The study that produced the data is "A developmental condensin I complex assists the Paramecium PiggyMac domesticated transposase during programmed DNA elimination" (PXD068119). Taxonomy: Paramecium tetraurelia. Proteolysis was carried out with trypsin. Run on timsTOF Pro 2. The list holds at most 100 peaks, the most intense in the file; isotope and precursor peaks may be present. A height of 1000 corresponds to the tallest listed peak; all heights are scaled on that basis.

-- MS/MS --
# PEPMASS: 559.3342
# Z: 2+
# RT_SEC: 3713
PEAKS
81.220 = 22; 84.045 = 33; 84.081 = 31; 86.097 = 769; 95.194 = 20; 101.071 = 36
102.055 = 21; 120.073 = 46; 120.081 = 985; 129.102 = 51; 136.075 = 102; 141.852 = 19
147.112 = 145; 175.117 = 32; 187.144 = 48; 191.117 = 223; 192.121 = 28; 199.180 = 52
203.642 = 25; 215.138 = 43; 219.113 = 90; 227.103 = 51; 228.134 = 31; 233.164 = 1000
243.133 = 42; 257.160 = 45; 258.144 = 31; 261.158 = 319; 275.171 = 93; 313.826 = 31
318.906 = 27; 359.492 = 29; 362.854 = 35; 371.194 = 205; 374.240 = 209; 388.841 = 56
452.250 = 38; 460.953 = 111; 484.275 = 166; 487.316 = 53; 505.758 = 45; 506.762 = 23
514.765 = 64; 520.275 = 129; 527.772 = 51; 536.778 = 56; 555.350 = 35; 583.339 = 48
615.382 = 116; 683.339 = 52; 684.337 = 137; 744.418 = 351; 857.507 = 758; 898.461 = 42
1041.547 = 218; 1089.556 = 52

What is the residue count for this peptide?
Residue count: 9.

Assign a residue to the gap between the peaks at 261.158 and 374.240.
The interval measures 113.082 and matches leucine or isoleucine (L/I), residue mass 113.084.

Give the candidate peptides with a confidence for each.
FILEQIVQK
Chance of being right: 99%

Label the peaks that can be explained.
84.045: E-H2O immonium; 84.081: K-NH3 immonium; 86.097: L/I immonium; 101.071: Q immonium; 102.055: E immonium; 120.081: F immonium; 129.102: y1-H2O; 147.112: y1; 215.138: internal LE-CO; 228.134: internal VQ; 233.164: a2; 243.133: internal LE; 257.160: y2-H2O; 258.144: y2-NH3; 261.158: b2; 275.171: y2; 371.194: internal LEQ; 374.240: b3; 484.275: internal ILEQ; 487.316: y4; 615.382: y5; 744.418: b6; 857.507: y7

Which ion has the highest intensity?
That peak, m/z 233.164, is a2: the first 2 residues (FI), charge 1+, minus CO.

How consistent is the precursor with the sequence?
Since the calculated m/z is 559.3344, the error works out to -0.4 ppm.

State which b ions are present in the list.
b2, b3 and b6.